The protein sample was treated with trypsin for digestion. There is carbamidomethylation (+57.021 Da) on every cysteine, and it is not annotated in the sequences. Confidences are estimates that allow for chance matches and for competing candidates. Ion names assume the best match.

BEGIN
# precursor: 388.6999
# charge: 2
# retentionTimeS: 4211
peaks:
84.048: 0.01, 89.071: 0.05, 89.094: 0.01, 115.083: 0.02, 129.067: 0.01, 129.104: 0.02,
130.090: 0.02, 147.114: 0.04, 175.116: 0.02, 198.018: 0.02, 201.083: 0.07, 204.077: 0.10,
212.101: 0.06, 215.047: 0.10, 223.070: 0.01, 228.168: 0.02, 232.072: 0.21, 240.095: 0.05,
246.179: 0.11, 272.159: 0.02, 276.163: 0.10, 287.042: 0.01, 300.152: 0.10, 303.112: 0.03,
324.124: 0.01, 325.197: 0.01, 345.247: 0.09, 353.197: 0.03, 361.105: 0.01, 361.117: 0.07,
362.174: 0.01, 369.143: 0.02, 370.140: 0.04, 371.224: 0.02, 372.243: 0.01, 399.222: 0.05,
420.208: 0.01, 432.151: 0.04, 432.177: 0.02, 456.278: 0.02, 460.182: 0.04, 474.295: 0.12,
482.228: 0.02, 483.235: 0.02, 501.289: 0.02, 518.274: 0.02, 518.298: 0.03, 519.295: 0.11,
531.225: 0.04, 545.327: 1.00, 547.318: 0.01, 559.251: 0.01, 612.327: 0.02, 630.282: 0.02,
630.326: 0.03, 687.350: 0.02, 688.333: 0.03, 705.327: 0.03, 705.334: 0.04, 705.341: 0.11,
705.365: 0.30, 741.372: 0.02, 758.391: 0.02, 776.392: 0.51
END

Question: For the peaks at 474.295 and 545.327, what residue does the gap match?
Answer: They sit 71.032 apart, and that matches alanine (A) (residue mass 71.037).

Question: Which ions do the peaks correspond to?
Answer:
147.114,y1
246.179,y2
345.247,y3
474.295,y4
545.327,y5
705.365,y6
232.072,b2
303.112,b3
432.151,b4
531.225,b5
630.282,b6
228.168,y2-H2O
456.278,y4-H2O
687.350,y6-H2O
688.333,y6-NH3
204.077,a2
776.392,precursor
300.152,internal AEV
361.117,internal CAE
399.222,internal AEVV
460.182,internal CAEV

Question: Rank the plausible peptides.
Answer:
* ACAEVVK, 99%